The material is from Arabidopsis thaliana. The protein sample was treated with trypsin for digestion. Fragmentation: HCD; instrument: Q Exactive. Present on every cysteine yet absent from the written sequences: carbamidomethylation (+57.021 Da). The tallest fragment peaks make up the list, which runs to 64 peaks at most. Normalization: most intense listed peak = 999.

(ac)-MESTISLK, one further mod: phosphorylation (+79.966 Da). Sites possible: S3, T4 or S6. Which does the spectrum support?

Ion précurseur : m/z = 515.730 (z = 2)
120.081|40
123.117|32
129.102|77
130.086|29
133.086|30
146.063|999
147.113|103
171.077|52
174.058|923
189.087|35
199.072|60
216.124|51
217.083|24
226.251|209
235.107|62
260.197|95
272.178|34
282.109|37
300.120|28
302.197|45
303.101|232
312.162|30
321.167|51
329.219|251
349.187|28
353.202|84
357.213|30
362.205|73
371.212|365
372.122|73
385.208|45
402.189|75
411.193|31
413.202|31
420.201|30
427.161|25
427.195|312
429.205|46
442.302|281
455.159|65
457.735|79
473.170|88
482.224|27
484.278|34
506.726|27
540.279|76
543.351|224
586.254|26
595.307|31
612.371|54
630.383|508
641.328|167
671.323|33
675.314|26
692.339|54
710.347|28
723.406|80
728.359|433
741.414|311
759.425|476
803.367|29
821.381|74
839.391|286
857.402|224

Compatible with y3 at 427.195 and y4 at 540.279: S6. Not compatible: T4. The ion evidence from y3 at 427.195, y4 at 540.279 and y5 at 641.328 matches a modified S6 and not a modification on S3. Site: S6. Peptide: (ac)-MESTIS(ph)LK.

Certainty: 0.99
Identified fragments: 146.063: a1 | 174.058: b1 | 630.383: y6-98 | 759.425: y7-98 | 728.359: y6 | 427.195: y3 | 839.391: y7-18 | 442.302: y4-98 | 329.219: y3-98 | 303.101: b2 | 857.402: y7 | 543.351: y5-98 | 641.328: y5 | 147.113: y1 | 260.197: y2 | 473.170: b4-18 | 129.102: y1-18 | 540.279: y4 | 372.122: b3-18 | 199.072: int ES-18 | 171.077: int ST-18 | 321.167: y5^2+ | 429.205: y7^2+ | 189.087: int ST | 272.178: y5-98^2+ | 312.162: y5-18^2+ | 420.201: y7-18^2+ | 130.086: y1-17 | 710.347: y6-18 | 506.726: prec-18^2+ | 586.254: b5-18 | 217.083: int ES